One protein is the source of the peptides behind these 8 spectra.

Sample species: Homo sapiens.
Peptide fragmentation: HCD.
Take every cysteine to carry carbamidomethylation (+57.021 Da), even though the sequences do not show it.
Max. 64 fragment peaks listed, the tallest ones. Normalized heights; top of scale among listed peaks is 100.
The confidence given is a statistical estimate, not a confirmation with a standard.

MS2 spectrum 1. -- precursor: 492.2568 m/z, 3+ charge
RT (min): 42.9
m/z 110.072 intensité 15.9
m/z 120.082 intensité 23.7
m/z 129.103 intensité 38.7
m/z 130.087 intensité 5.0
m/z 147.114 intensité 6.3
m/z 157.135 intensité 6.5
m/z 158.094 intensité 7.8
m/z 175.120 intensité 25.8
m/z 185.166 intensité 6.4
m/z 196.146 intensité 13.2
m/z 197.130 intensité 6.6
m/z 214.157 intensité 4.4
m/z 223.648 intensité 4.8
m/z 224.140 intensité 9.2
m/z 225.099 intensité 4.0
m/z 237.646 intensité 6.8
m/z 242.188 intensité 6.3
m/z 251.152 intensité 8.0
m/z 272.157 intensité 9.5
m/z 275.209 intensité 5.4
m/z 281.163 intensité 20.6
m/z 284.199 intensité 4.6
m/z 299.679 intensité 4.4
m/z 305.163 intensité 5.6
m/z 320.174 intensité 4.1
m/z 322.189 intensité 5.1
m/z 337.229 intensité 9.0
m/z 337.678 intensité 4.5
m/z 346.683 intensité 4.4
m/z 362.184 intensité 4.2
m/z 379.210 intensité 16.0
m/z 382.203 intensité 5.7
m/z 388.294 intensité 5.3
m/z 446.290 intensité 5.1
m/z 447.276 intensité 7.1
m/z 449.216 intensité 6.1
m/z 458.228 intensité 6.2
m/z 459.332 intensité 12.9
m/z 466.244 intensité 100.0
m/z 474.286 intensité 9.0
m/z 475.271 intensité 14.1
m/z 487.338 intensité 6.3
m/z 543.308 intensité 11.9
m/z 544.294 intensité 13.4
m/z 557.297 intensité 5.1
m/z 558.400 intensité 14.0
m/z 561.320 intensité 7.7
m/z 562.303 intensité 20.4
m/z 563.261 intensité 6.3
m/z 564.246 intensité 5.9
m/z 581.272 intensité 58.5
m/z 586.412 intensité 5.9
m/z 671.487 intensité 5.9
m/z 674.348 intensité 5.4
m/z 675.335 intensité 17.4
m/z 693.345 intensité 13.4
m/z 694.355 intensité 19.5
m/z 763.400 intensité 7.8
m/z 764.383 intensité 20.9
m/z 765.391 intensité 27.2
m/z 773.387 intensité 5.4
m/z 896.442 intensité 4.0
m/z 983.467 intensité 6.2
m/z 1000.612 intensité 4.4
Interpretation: QILHSMAIDSGFR - 0.99
Annotation: 110.072 immonium H; 120.082 immonium F; 158.094 y1-NH3; 175.120 y1; 214.157 a2; 224.140 b2-H2O; 225.099 HS internal; 237.646 b4-H2O++; 251.152 LH internal; 281.163 b5-H2O++; 305.163 y2-NH3; 322.189 y2; 337.229 b3-H2O; 346.683 b6-H2O++; 362.184 y3-NH3; 379.210 y3; 382.203 b7-H2O++; 449.216 y4-NH3; 466.244 y4; 474.286 b4-H2O; 475.271 b4-NH3; 561.320 b5-H2O; 562.303 b5-NH3; 563.261 y5-H2O; 564.246 y5-NH3; 581.272 y5; 693.345 b6-NH3; 694.355 y6; 763.400 b7-H2O; 764.383 b7-NH3; 765.391 y7; 896.442 y8; 983.467 y9

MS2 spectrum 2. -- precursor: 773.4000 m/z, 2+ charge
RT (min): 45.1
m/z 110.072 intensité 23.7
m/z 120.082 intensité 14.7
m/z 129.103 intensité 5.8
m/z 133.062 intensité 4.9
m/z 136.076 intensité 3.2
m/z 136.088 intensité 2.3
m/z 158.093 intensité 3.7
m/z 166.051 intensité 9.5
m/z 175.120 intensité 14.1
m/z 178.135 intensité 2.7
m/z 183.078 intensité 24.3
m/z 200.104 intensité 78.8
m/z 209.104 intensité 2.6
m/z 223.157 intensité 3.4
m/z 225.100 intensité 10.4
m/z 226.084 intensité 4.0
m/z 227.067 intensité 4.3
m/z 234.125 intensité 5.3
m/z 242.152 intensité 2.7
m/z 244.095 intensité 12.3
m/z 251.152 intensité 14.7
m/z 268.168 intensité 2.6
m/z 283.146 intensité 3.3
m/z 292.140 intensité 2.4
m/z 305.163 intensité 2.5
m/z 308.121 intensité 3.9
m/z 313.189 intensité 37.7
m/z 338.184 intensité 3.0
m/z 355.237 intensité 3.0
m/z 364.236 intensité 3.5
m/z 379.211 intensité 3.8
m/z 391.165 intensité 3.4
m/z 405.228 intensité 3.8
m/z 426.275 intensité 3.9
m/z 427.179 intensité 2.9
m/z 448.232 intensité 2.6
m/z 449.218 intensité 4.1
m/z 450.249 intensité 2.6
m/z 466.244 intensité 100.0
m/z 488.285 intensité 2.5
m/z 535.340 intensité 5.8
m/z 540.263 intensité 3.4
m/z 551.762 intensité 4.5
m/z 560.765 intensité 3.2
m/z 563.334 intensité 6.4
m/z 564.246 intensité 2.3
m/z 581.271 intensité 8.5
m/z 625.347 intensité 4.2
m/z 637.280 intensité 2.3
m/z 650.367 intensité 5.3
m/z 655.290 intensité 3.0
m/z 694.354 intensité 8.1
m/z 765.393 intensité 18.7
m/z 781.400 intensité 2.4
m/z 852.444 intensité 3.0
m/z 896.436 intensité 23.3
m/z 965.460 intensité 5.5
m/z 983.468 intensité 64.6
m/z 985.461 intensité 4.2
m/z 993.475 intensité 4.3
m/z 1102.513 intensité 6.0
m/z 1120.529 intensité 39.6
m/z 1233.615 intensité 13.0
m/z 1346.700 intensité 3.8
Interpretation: AQILHSMAIDSGFR - 0.99
Annotation: 110.072 immonium H; 120.082 immonium F; 158.093 y1-NH3; 175.120 y1; 183.078 b2-NH3; 200.104 b2; 223.157 LH-CO internal; 225.100 HS internal; 242.152 QI internal; 251.152 LH internal; 305.163 y2-NH3; 313.189 b3; 338.184 LHS internal; 355.237 QIL internal; 364.236 ILH internal; 379.211 y3; 426.275 b4; 427.179 HSMA internal; 448.232 y4-H2O; 449.218 y4-NH3; 466.244 y4; 535.340 a5; 551.762 y10-H2O++; 560.765 y10++; 563.334 b5; 564.246 y5-NH3; 581.271 y5; 650.367 b6; 694.354 y6; 765.393 y7; 852.444 b8; 896.436 y8; 965.460 y9-H2O; 983.468 y9; 1102.513 y10-H2O; 1120.529 y10; 1233.615 y11; 1346.700 y12

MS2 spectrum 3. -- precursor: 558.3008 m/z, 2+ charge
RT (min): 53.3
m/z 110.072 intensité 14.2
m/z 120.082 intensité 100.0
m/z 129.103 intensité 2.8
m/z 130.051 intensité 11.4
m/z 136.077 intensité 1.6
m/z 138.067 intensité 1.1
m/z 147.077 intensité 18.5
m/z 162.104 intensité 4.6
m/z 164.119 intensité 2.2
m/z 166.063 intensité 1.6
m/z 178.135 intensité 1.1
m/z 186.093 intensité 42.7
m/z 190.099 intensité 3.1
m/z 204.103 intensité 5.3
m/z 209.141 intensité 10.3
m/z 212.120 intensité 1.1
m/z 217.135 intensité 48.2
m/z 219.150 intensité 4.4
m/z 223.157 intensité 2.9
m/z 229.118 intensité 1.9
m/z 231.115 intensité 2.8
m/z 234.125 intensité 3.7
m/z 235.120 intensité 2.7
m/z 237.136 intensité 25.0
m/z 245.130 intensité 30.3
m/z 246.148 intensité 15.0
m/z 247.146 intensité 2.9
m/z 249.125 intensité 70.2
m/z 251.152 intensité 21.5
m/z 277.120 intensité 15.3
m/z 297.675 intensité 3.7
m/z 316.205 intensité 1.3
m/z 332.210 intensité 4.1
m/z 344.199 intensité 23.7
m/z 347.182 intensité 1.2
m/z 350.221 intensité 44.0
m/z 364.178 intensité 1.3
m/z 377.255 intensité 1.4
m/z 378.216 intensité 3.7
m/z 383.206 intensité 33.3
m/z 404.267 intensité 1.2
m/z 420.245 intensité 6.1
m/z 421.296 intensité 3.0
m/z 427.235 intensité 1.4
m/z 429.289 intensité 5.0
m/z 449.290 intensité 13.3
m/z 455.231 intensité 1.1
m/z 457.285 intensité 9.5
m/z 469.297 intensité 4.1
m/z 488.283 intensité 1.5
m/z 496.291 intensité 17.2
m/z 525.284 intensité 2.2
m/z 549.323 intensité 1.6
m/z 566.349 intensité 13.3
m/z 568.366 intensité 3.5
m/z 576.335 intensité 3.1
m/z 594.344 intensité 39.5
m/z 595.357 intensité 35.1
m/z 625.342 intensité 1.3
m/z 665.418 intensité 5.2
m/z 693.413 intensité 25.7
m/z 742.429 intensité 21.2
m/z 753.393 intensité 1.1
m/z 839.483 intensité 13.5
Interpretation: FEPFVLHVQ - 0.99
Annotation: 110.072 immonium H; 120.082 immonium F; 130.051 y1-NH3; 147.077 y1; 209.141 HV-CO internal; 217.135 PF-CO internal; 219.150 FV-CO internal; 223.157 LH-CO internal; 229.118 y2-NH3; 237.136 HV internal; 245.130 PF internal; 246.148 y2; 247.146 FV internal; 249.125 a2; 251.152 LH internal; 277.120 b2; 344.199 PFV internal; 350.221 VLH internal; 383.206 y3; 420.245 y7++; 449.290 VLHV internal; 457.285 PFVL internal; 496.291 y4; 594.344 PFVLH internal; 595.357 y5; 693.413 PFVLHV internal; 742.429 y6; 839.483 y7

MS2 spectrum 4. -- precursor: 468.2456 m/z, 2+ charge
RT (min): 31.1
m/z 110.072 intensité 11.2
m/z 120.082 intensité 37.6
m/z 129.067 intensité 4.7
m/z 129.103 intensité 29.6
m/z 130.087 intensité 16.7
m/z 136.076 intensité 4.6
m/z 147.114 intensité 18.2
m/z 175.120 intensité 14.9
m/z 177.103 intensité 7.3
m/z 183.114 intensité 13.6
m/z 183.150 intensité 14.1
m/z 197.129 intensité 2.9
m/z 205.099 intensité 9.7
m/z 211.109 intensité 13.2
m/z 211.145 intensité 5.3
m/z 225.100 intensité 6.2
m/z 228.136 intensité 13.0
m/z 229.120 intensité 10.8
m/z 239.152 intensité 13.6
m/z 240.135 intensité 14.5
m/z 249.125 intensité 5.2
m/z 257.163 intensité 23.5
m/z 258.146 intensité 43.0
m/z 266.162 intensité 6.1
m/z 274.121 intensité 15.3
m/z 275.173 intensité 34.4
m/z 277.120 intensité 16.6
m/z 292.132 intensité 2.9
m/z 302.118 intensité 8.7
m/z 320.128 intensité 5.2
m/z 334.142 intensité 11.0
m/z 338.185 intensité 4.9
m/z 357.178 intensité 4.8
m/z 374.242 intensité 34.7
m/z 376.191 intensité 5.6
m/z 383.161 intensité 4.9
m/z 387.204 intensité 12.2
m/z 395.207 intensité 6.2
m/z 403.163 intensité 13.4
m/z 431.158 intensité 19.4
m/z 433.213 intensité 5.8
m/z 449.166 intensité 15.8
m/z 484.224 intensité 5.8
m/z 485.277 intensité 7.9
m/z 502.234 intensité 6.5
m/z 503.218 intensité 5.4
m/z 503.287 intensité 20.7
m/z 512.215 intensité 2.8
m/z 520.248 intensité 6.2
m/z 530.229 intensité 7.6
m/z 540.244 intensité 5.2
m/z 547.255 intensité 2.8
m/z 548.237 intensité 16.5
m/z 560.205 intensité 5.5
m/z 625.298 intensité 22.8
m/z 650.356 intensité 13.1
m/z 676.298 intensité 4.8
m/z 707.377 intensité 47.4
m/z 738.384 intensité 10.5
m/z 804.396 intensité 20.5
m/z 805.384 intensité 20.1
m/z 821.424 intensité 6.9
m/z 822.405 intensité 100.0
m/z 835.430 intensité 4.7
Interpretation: IN[+0.9840]GFEVQK - 0.90
Annotation: 120.082 immonium F; 129.103 y1-H2O; 130.087 y1-NH3; 147.114 y1; 177.103 GF-CO internal; 205.099 GF internal; 211.109 b2-H2O; 228.136 VQ internal; 229.120 b2; 249.125 FE-CO internal; 257.163 y2-H2O; 258.146 a3; 275.173 y2; 277.120 FE internal; 320.128 N[+0.9840]GF internal; 334.142 GFE internal; 357.178 EVQ internal; 374.242 y3; 376.191 FEV internal; 433.213 b4; 485.277 y4-H2O; 503.287 y4; 650.356 y5; 707.377 y6; 804.396 y7-H2O; 805.384 y7-NH3; 822.405 y7

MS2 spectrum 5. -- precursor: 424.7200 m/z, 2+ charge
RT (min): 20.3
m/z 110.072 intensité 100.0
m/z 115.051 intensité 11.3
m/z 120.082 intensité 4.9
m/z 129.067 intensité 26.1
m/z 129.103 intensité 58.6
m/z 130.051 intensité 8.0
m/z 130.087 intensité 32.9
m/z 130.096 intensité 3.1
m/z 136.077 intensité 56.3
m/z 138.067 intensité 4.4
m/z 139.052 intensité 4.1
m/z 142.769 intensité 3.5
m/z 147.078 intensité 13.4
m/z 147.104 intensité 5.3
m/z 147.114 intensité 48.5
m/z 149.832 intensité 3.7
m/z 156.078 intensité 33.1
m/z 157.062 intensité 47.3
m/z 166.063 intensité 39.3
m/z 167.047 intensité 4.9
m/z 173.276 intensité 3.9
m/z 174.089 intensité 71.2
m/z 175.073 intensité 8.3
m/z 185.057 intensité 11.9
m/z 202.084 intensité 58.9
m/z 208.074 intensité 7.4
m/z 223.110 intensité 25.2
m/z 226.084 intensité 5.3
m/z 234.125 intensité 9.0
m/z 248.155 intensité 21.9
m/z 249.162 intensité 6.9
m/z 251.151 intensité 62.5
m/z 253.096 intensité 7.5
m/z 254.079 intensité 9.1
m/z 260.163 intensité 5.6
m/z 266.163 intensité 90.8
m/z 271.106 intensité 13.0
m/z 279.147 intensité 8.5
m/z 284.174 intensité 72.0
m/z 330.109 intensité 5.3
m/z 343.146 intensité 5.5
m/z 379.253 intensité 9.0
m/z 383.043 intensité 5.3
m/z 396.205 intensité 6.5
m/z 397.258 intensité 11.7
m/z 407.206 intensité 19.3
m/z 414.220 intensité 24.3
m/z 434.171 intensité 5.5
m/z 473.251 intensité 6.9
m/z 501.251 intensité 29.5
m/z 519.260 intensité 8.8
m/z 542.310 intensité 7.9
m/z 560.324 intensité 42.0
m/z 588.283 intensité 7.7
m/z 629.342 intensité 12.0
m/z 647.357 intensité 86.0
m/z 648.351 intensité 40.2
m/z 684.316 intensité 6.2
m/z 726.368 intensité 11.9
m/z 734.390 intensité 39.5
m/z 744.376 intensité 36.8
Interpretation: NSSYIHK - 0.99
Annotation: 110.072 immonium H; 129.103 y1-H2O; 130.087 y1-NH3; 136.077 immonium Y; 147.078 SS-CO internal; 147.114 y1; 157.062 SS-H2O internal; 174.089 a2; 175.073 SS internal; 185.057 b2-NH3; 202.084 b2; 251.151 IH internal; 266.163 y2-H2O; 271.106 b3-H2O; 284.174 y2; 397.258 y3; 414.220 YIH internal; 434.171 b4-H2O; 501.251 SYIH internal; 542.310 y4-H2O; 560.324 y4; 629.342 y5-H2O; 647.357 y5; 684.316 b6-H2O; 734.390 y6

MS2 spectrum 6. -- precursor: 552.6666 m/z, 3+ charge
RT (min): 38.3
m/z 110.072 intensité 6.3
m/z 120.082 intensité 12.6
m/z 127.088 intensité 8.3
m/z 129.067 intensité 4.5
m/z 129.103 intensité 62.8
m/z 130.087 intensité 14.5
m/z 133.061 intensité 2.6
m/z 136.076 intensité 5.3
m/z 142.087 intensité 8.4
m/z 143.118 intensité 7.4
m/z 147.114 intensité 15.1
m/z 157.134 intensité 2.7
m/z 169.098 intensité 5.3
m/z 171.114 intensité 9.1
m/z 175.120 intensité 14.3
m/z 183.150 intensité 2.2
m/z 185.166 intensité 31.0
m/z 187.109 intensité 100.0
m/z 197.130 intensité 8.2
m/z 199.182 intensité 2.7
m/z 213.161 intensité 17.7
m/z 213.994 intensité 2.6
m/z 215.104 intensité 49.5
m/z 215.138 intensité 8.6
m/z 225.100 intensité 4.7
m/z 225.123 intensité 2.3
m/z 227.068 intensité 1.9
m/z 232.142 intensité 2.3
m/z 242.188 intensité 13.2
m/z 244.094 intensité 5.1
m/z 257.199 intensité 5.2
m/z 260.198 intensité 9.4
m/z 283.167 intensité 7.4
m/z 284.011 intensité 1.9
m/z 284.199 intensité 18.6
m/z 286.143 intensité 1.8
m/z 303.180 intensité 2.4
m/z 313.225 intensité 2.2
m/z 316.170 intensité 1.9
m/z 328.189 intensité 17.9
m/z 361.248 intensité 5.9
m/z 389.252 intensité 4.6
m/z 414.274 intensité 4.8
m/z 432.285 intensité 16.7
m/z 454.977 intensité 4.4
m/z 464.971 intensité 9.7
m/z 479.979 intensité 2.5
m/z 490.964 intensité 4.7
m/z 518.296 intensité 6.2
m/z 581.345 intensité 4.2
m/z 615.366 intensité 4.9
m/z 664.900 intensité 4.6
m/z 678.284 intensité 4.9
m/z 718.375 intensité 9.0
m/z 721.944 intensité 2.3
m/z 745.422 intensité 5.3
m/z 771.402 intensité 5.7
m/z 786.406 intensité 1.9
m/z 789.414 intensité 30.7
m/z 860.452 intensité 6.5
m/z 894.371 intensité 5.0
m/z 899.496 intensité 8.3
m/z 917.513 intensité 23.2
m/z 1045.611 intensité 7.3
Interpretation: DVIVALKKANGDATLK - 0.99
Annotation: 129.103 y1-H2O; 130.087 y1-NH3; 143.118 VA-CO internal; 147.114 y1; 171.114 VA internal; 185.166 VI-CO internal; 187.109 a2; 197.130 TL-H2O internal; 213.161 VI internal; 215.104 b2; 215.138 TL internal; 242.188 y2-H2O; 244.094 GDA internal; 257.199 KK internal; 260.198 y2; 284.199 IVA internal; 313.225 ALK internal; 328.189 b3; 361.248 y3; 414.274 y4-H2O; 432.285 y4; 615.366 y12++; 664.900 y13++; 718.375 y7; 771.402 y8-H2O; 789.414 y8; 899.496 y9-H2O; 917.513 y9; 1045.611 y10

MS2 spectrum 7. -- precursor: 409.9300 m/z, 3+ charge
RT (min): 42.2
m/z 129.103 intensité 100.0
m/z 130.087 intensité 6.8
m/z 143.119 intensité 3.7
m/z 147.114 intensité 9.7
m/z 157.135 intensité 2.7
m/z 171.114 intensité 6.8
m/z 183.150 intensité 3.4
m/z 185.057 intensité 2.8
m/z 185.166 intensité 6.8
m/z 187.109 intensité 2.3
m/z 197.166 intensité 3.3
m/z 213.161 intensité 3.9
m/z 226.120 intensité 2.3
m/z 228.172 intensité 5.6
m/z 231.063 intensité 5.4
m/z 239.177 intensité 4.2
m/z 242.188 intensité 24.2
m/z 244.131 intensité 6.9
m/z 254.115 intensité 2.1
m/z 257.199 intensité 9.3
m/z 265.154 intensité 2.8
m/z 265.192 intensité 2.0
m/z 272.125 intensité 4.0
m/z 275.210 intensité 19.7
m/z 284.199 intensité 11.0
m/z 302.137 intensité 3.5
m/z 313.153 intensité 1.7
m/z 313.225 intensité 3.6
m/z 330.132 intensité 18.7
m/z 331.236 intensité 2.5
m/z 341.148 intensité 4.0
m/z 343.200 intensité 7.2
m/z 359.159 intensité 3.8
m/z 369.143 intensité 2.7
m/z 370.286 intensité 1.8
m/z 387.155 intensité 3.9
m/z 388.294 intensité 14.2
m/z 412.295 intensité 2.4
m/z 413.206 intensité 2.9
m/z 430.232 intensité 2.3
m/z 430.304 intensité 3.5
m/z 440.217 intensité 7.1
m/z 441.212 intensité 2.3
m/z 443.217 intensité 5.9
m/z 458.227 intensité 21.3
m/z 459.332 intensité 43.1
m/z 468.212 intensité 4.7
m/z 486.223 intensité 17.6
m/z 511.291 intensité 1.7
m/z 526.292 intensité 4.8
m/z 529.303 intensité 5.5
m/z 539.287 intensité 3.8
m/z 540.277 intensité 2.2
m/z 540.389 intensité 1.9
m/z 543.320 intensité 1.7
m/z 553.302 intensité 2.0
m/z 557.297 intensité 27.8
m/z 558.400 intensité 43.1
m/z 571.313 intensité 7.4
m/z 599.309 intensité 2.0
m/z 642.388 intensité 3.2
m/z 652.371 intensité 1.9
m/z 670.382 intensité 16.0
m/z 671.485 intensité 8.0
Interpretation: VKDDVIVALKK - 0.99
Annotation: 129.103 y1-H2O; 130.087 y1-NH3; 143.119 VA-CO internal; 147.114 y1; 171.114 VA internal; 185.166 VI-CO internal; 213.161 VI internal; 228.172 b2; 231.063 DD internal; 242.188 LK internal; 244.131 KD internal; 257.199 y2-H2O; 275.210 y2; 284.199 IVA internal; 313.225 ALK internal; 330.132 DDV internal; 343.200 b3; 359.159 KDD internal; 370.286 y3-H2O; 388.294 y3; 412.295 VALK internal; 430.232 a4; 440.217 b4-H2O; 443.217 DDVI internal; 458.227 b4; 459.332 y4; 529.303 a5; 539.287 b5-H2O; 557.297 b5; 558.400 y5; 642.388 a6; 652.371 b6-H2O; 670.382 b6; 671.485 y6

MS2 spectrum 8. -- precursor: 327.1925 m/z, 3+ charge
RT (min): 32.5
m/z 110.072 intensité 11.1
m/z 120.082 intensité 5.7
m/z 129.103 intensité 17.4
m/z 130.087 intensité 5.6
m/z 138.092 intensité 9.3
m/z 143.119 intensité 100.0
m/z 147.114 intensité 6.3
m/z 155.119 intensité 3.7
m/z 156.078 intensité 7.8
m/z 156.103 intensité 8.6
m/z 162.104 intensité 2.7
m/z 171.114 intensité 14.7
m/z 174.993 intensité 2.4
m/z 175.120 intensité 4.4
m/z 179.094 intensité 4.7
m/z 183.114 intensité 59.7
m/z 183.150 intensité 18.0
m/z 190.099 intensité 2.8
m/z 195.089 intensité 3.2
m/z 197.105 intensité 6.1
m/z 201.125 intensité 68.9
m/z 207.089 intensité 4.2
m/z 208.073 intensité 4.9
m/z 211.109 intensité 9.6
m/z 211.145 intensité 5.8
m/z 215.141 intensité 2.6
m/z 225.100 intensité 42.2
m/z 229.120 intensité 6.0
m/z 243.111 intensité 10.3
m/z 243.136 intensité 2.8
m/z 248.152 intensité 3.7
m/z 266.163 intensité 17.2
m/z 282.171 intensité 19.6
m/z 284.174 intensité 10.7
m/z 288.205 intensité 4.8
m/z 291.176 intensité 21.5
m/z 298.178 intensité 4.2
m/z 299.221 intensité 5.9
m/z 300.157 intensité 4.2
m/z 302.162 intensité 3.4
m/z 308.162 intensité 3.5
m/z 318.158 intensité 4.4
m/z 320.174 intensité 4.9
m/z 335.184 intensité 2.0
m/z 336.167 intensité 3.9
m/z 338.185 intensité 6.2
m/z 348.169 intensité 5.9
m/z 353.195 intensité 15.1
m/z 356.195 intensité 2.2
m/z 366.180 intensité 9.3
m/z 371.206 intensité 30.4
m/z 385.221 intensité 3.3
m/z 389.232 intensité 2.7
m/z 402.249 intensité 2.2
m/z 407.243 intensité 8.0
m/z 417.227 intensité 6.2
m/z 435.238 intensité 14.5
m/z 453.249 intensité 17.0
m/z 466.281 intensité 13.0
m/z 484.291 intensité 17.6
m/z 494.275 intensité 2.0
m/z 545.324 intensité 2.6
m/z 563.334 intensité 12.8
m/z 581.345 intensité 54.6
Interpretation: GLEVPLSHK - 0.99
Annotation: 110.072 immonium H; 129.103 y1-H2O; 130.087 y1-NH3; 143.119 a2; 147.114 y1; 171.114 b2; 183.114 LS-H2O internal; 183.150 PL-CO internal; 197.105 SH-CO internal; 201.125 LS internal; 207.089 SH-H2O internal; 211.109 EV-H2O internal; 211.145 PL internal; 215.141 LE-CO internal; 225.100 SH internal; 229.120 EV internal; 243.136 LE internal; 266.163 y2-H2O; 282.171 y5-H2O++; 284.174 y2; 291.176 y5++; 298.178 PLS internal; 300.157 b3; 320.174 LSH-H2O internal; 338.185 LSH internal; 353.195 y3-H2O; 371.206 y3; 435.238 PLSH internal; 466.281 y4-H2O; 484.291 y4; 563.334 y5-H2O; 581.345 y5

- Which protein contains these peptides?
  tRNA wybutosine-synthesizing protein 3 homolog (TYW3, Q6IPR3).

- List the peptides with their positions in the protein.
  INGFEVQK (60-67), VKDDVIVALKK (81-91), DVIVALKKANGDATLK (84-99), FEPFVLHVQ (100-108), AQILHSMAIDSGFR (115-128), QILHSMAIDSGFR (116-128), GLEVPLSHK (149-157), NSSYIHK (213-219).

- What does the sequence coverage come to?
  Sequence coverage: 66/259 residues, 25%.